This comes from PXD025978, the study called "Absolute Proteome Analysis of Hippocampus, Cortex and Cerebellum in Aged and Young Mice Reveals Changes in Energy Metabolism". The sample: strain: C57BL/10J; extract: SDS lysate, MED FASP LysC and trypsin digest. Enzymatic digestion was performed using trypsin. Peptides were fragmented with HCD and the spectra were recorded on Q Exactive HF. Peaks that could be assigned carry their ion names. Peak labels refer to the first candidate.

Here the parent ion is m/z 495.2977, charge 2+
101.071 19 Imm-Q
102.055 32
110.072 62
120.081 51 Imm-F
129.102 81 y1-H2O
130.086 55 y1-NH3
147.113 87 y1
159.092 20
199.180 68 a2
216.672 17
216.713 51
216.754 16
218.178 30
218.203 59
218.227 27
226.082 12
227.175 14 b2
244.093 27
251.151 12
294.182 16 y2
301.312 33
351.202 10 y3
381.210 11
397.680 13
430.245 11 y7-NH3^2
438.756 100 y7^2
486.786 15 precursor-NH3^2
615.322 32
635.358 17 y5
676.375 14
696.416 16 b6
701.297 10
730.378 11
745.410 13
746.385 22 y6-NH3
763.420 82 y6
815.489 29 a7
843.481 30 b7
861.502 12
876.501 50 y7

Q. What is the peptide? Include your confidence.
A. ILQRQGFK - secure, 99%

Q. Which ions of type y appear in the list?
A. y1, y2, y3, y5, y6 and y7.